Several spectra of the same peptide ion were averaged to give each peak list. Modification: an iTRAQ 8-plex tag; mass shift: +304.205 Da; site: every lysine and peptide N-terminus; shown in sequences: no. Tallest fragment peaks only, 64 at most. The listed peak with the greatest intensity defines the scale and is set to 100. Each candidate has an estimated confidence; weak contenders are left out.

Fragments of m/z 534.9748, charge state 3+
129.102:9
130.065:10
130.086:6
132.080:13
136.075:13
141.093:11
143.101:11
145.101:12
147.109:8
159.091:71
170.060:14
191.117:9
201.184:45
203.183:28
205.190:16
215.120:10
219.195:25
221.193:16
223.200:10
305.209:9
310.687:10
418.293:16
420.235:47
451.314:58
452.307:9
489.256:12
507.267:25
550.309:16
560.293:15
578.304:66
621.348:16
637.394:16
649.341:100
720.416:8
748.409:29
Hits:
* DSAAVFAWK 99%
Matched intensity: 63% | Backbone bonds with an ion: 7 of 8 | Stretches of unproven order: F6-A7
Interpreted peaks:
129.102:9 <none>
130.065:10 <none>
130.086:6 <none>
132.080:13 <none>
136.075:13 <none>
141.093:11 <none>
143.101:11 <none>
145.101:12 <none>
147.109:8 <none>
159.091:71 <imm(W)>
170.060:14 <none>
191.117:9 <none>
201.184:45 <none>
203.183:28 <none>
205.190:16 <none>
215.120:10 <none>
219.195:25 <none>
221.193:16 <none>
223.200:10 <none>
305.209:9 <tag ion>
310.687:10 <y2-NH3^2>
418.293:16 <none>
420.235:47 <b1>
451.314:58 <y1>
452.307:9 <none>
489.256:12 <b2-H2O>
507.267:25 <b2>
550.309:16 <a3>
560.293:15 <b3-H2O>
578.304:66 <b3>
621.348:16 <a4>
637.394:16 <y2>
649.341:100 <b4>
720.416:8 <a5>
748.409:29 <b5>

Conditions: Species sampled: Arabidopsis thaliana. Fragmentation by HCD.